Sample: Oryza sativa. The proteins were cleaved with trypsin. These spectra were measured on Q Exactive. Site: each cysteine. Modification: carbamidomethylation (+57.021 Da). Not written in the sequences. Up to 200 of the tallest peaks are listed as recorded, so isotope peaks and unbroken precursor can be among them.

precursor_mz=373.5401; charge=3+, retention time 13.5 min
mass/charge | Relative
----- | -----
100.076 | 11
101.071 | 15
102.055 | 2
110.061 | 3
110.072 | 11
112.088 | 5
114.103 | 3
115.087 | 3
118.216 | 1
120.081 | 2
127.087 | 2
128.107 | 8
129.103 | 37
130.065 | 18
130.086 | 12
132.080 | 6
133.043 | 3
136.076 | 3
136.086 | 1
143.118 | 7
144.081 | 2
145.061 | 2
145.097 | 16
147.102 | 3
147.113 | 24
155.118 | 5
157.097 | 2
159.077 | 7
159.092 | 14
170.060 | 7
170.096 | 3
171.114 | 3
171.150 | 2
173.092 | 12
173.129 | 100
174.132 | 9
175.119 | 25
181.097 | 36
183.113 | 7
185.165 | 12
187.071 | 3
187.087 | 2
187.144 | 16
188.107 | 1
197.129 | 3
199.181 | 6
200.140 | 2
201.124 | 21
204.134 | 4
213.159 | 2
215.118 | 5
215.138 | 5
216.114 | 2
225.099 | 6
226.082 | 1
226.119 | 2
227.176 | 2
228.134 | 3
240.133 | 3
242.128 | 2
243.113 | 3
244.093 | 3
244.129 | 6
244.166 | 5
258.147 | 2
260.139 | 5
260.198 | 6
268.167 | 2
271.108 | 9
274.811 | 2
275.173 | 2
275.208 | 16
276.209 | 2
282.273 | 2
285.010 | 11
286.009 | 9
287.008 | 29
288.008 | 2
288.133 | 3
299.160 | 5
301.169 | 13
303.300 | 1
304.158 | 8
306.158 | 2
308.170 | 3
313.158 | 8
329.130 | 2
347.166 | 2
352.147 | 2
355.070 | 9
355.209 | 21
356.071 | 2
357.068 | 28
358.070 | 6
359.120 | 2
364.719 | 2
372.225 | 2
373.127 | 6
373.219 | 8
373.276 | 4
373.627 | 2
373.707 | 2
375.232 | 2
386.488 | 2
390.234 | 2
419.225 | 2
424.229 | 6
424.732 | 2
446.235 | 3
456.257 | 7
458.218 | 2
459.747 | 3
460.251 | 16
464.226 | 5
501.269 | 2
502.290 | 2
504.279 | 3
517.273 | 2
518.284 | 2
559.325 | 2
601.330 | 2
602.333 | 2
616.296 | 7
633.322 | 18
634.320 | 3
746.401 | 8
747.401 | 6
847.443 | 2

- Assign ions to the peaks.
  147.113 [y1 +K], 275.208 [y2 +K], 390.234 [y3 +D], 260.139 [y4^2 +E], 633.322 [y5 +N], 746.401 [y6 +L], 847.443 [y7 +T], 424.229 [y7^2], 459.747 [y8^2 +A], 201.124 [b2 +TV], 129.103 [y1-H2O], 130.086 [y1-NH3], 372.225 [y3-H2O], 501.269 [y4-H2O], 616.296 [y5-NH3], 183.113 [b2-H2O], 173.129 [a2], 244.166 [a3], 359.120 [int. NED], 102.055 [imm(E)], 174.132 [a2 M+1], 276.209 [y2 M+1], 424.732 [y7^2 M+1], 634.320 [y5 M+1], 747.401 [y6 M+1]

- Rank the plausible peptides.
  TVATLNEDKK
Assignment confidence: near certain, 99%

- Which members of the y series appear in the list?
  y1, y2, y3, y4, y5, y6, y7 and y8.